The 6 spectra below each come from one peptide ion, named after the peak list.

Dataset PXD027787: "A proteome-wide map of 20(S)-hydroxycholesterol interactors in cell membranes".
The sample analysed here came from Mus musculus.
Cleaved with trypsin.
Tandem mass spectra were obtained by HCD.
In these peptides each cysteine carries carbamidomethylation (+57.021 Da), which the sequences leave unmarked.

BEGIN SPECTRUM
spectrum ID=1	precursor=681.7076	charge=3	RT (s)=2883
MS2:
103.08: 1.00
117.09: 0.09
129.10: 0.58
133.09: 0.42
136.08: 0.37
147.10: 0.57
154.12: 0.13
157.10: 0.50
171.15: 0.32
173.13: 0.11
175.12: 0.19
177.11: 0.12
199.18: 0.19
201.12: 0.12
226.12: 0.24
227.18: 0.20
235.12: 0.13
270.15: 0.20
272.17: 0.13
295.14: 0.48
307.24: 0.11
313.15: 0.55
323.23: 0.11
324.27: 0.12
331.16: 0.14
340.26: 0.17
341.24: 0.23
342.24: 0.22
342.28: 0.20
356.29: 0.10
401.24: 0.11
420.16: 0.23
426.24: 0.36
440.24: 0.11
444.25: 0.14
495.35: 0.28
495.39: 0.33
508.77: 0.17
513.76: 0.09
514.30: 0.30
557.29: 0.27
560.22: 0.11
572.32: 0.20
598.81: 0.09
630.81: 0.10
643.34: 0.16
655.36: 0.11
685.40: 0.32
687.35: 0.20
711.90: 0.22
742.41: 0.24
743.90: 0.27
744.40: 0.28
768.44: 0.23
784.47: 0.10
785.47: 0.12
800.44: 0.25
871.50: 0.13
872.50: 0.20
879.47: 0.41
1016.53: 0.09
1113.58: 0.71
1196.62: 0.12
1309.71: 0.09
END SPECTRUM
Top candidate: (+43.01)-LSSLIILM(+15.99)PHHVEPLER, very likely, 90%
Modified residues: carbamylation on the N-terminus and oxidation on M8
Precursor error: +1.3 ppm
Protein's organism: Mus musculus
Residues whose order the peaks leave open: P14-E16
Fragment annotation: {"129.10": "a1+", "157.10": "b1+", "175.12": "y1+", "226.12": "b2-H2O+", "313.15": "b3-H2O+", "331.16": "b3+", "340.26": "LII internal", "401.24": "SSLI internal", "426.24": "b4-H2O+", "440.24": "y7++", "444.25": "b4+", "508.77": "y8++", "514.30": "y4+", "557.29": "y9++", "598.81": "y10-CH4SO++", "630.81": "y10++", "643.34": "y5+", "655.36": "y11-CH4SO++", "687.35": "y11++", "711.90": "y12-CH4SO++", "742.41": "y6+", "743.90": "y12++", "744.40": "y12++ iso1", "768.44": "y13-CH4SO++", "800.44": "y13++", "879.47": "y7+", "1016.53": "y8+", "1113.58": "y9+", "1196.62": "y10-CH4SO+", "1309.71": "y11-CH4SO+"}

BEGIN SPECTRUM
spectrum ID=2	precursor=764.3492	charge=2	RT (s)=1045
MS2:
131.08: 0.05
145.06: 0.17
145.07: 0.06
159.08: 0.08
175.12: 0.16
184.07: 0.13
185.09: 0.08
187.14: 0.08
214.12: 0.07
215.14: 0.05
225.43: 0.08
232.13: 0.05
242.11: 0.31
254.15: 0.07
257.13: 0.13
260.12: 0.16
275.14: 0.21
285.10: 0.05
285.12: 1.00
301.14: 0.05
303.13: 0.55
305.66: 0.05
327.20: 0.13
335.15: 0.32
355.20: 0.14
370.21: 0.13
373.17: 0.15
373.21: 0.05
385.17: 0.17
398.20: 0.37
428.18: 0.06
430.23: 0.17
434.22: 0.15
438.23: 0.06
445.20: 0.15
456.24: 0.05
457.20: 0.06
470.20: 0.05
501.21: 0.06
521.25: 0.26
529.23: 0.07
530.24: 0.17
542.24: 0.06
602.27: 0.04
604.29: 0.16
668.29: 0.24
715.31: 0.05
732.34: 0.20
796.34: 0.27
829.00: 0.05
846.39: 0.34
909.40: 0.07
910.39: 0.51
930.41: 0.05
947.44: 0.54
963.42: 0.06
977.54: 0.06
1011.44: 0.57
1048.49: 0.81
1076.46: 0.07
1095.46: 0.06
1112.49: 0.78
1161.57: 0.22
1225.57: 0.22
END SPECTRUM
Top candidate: (+43.01)-TGTLTTNQM(+15.99)SVCR, very likely, 90%
Modified residues: carbamylation on the N-terminus and oxidation on M9
Precursor error: +1.4 ppm
Residues whose order the peaks leave open: G2-T3
Fragment annotation: {"131.08": "GT-CO internal", "145.06": "b1+", "159.08": "GT internal", "175.12": "y1+", "184.07": "b2-H2O+", "187.14": "TL-CO internal", "215.14": "TL internal", "275.14": "a3+", "285.12": "b3-H2O+", "303.13": "b3+", "335.15": "y2+", "373.21": "GTLT internal", "398.20": "b4-H2O+", "430.23": "LTTN internal", "434.22": "y3+", "445.20": "TTNQ internal", "521.25": "y4+", "604.29": "y10-H2O++", "668.29": "y5+", "732.34": "y6-CH4SO+", "796.34": "y6+", "846.39": "y7-CH4SO+", "910.39": "y7+", "947.44": "y8-CH4SO+", "1011.44": "y8+", "1048.49": "y9-CH4SO+", "1076.46": "b10-H2O+", "1095.46": "y9-NH3+", "1112.49": "y9+", "1161.57": "y10-CH4SO+", "1225.57": "y10+"}

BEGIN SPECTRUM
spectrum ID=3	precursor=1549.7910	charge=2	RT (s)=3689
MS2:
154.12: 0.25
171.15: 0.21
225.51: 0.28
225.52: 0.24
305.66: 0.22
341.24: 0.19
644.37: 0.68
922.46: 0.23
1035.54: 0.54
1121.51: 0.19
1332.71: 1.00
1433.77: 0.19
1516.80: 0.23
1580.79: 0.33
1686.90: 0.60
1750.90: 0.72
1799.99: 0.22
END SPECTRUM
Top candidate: SELSSNFEQVILGLM(+15.99)TPTVLYDVQELR as its M+1 isotope, very likely, 90%
Modified residues: oxidation on M15
Protein's organism: Mus musculus
Residues whose order the peaks leave open: S1-V10, G13-L14, P17-V19, Y21-D22, V23-R27
Fragment annotation: {"644.37": "y5+", "922.46": "y7+", "1035.54": "y8+", "1121.51": "b10+", "1332.71": "y11+", "1433.77": "y12+", "1516.80": "y13-CH4SO+", "1580.79": "y13+", "1686.90": "y15-CH4SO+", "1750.90": "y15+", "1799.99": "y16-CH4SO+"}

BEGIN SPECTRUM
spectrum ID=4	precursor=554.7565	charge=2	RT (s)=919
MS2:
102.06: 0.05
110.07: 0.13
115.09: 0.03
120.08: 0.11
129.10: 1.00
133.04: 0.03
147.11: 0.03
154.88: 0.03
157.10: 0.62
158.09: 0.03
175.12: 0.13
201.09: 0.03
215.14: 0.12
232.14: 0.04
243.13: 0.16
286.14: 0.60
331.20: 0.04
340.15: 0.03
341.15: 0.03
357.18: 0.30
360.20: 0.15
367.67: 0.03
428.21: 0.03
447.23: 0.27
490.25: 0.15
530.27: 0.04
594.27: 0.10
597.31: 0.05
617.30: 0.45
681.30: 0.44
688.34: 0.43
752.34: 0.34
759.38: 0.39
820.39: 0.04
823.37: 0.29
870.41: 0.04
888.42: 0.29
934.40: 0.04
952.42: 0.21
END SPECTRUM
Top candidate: (+43.01)-IEAASM(+15.99)SGAGR, very likely, 85%
Modified residues: carbamylation on the N-terminus and oxidation on M6
Precursor error: +0.5 ppm
Protein's organism: Mus musculus
Residues whose order the peaks leave open: G8-A9
Fragment annotation: {"102.06": "immonium E", "129.10": "a1+", "157.10": "b1+", "158.09": "y1-NH3+", "175.12": "y1+", "201.09": "EA internal", "232.14": "y2+", "286.14": "b2+", "341.15": "y7++", "357.18": "b3+", "360.20": "y4+", "367.67": "y8-H2O++", "428.21": "b4+", "447.23": "y5+", "530.27": "y6-CH4SO+", "594.27": "y6+", "617.30": "y7-CH4SO+", "681.30": "y7+", "688.34": "y8-CH4SO+", "752.34": "y8+", "759.38": "y9-CH4SO+", "823.37": "y9+", "888.42": "y10-CH4SO+", "934.40": "b10+", "952.42": "y10+"}

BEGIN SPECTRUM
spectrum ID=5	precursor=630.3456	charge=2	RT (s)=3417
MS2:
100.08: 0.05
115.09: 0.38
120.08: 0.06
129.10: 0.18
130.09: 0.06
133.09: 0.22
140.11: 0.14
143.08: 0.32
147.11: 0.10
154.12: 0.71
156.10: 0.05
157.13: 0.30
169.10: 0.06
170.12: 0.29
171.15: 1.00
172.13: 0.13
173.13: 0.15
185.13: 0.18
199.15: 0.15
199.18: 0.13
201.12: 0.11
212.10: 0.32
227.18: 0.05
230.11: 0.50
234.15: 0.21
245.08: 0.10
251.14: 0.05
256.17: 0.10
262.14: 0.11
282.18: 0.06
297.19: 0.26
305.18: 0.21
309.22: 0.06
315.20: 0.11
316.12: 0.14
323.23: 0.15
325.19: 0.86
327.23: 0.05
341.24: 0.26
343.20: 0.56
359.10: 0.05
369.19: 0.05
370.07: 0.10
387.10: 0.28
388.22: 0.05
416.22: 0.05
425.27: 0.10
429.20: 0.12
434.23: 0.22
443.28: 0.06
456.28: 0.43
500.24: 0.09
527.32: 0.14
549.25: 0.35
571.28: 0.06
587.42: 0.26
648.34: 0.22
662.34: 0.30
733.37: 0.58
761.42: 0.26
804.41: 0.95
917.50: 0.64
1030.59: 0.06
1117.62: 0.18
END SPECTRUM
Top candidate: (+43.01)-VSILAAIDEASK, very likely, 90%
Modified residues: carbamylation on the N-terminus
Precursor error: -0.2 ppm
Protein's organism: Bos taurus
Residues whose order the peaks leave open: none
Fragment annotation: {"115.09": "a1+", "129.10": "y1-H2O+", "130.09": "y1-NH3+", "143.08": "b1+", "147.11": "y1+", "157.13": "LA-CO internal", "173.13": "SI-CO internal", "185.13": "LA internal", "199.18": "IL-CO internal", "201.12": "SI internal", "212.10": "b2-H2O+", "227.18": "IL internal", "230.11": "b2+", "234.15": "y2+", "245.08": "DE internal", "256.17": "LAA internal", "305.18": "y3+", "315.20": "a3+", "316.12": "DEA internal", "325.19": "b3-H2O+", "343.20": "b3+", "416.22": "y4-H2O+", "429.20": "AIDE internal", "434.23": "y4+", "456.28": "b4+", "527.32": "b5+", "549.25": "y5+", "662.34": "y6+", "733.37": "y7+", "804.41": "y8+", "917.50": "y9+", "1030.59": "y10+", "1117.62": "y11+"}

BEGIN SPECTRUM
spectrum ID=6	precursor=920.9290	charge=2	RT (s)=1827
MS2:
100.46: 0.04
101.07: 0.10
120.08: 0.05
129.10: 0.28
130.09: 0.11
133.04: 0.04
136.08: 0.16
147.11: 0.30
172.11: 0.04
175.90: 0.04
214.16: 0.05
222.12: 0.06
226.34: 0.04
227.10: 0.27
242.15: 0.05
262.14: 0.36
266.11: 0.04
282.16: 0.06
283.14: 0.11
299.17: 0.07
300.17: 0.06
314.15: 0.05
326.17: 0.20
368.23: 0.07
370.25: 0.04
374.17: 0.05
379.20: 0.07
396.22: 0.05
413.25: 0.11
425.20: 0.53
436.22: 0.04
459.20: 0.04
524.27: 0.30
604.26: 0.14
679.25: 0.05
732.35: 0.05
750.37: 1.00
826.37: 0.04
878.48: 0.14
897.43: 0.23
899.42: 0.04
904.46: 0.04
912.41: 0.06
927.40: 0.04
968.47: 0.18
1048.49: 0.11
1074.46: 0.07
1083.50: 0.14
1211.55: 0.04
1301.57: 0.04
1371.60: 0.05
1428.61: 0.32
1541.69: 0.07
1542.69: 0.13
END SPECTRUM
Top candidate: (+43.01)-KQLGCQDAFPEVYDK, very likely, 90%
Modified residues: carbamylation on the N-terminus
Precursor error: -1.5 ppm
Protein's organism: Mus musculus
Residues whose order the peaks leave open: P10-E11
Fragment annotation: {"101.07": "immonium Q", "120.08": "immonium F", "129.10": "y1-H2O+", "130.09": "y1-NH3+", "133.04": "immonium C(cam)", "136.08": "immonium Y", "147.11": "y1+", "172.11": "b1+", "214.16": "QL-CO internal", "227.10": "PE internal", "242.15": "QL internal", "262.14": "y2+", "282.16": "b2-H2O+", "283.14": "b2-NH3+", "299.17": "QLG internal", "300.17": "b2+", "326.17": "PEV internal", "374.17": "FPE internal", "396.22": "b3-NH3+", "413.25": "b3+", "425.20": "y3+", "459.20": "QLGC internal", "524.27": "y4+", "604.26": "PEVYD internal", "732.35": "y6-H2O+", "750.37": "y6+", "826.37": "y14-H2O++", "897.43": "y7+", "912.41": "precursor-NH3++", "927.40": "b8-NH3+", "968.47": "y8+", "1074.46": "b9-NH3+", "1083.50": "y9+", "1211.55": "y10+", "1371.60": "y11+", "1428.61": "y12+", "1541.69": "y13+"}